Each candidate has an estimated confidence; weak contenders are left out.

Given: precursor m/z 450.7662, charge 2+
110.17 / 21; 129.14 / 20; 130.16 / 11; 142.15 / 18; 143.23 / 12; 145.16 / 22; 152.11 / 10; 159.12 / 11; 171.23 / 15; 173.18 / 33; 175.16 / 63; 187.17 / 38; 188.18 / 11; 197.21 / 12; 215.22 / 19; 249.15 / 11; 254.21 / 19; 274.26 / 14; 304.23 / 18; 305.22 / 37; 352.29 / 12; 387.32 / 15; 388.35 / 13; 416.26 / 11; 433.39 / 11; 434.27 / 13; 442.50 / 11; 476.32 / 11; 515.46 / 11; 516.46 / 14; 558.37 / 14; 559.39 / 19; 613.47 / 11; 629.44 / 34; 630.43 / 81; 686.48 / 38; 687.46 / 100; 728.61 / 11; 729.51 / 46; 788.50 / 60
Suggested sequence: LTGAGNIVR
Probability: 0.98
Modified residues: none; Calculated monoisotopic mass: 899.5189 Da; Explained intensity: 28%; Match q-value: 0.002; Organism: Salmonella phage; Neutral mass: 899.518 Da; Stretches of unproven order: L1-T2, G5-N6
Assignments:
175.16  y1
187.17  a2
197.21  b2-H2O
215.22  b2
254.21  b3-H2O
274.26  y2
387.32  y3
558.37  y5
629.44  y6
686.48  y7

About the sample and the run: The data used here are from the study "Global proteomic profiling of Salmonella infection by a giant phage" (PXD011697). Source species: Salmonella phage SPN3US. Experimental condition: material: cells; medium: M9CA medium with glucose. Peptides were produced with trypsin as the protease. Instrument | Orbitrap Fusion Lumos. Fragments were measured at unit resolution, so match them within 0.5 m/z.